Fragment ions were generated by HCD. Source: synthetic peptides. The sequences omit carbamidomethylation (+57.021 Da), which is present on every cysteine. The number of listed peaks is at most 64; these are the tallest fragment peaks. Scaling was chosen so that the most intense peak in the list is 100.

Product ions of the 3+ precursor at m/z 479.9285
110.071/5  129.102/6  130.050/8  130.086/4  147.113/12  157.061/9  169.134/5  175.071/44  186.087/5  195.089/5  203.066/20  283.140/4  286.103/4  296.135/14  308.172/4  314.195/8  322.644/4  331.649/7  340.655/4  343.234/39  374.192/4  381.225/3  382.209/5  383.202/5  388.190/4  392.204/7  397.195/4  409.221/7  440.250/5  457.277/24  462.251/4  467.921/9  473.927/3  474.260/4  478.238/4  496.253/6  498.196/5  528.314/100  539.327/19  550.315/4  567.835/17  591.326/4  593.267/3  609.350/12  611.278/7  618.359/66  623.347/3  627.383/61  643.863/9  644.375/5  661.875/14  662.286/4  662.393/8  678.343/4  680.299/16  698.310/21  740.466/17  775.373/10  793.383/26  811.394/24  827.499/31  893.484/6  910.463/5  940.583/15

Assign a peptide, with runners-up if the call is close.
DSTGHLSLVANPVK, very strong, 99%

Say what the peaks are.
110.07,H immonium
129.10,y(1)-H2O+
130.09,y(1)-NH3+
147.11,y(1)+
175.07,a(2)+
186.09,int AN
195.09,int GH
203.07,b(2)+
283.14,int ANP
286.10,b(3)-H2O+
296.14,int TGH
308.17,int GHL
314.20,y(6)++
340.66,b(7)-H2O++
343.23,y(3)+
382.21,int VANP
397.20,b(8)-H2O++
409.22,int TGHL
440.25,y(4)-NH3+
457.28,y(4)+
473.93,precursor-H2O+++
474.26,precursor-H2O+++ isotope
498.20,b(5)+
528.31,y(5)+
539.33,y(10)++
567.84,y(11)++
593.27,b(6)-H2O+
609.35,y(12)-H2O++
611.28,b(6)+
618.36,y(12)++
627.38,y(6)+
661.88,y(13)++
680.30,b(7)-H2O+
698.31,b(7)+
740.47,y(7)+
793.38,b(8)-H2O+
811.39,b(8)+
827.50,y(8)+
910.46,b(9)+
940.58,y(9)+

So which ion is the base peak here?
At m/z 528.314 the ion is y(5)+, which denotes the last 5 residues (ANPVK), charge 1+.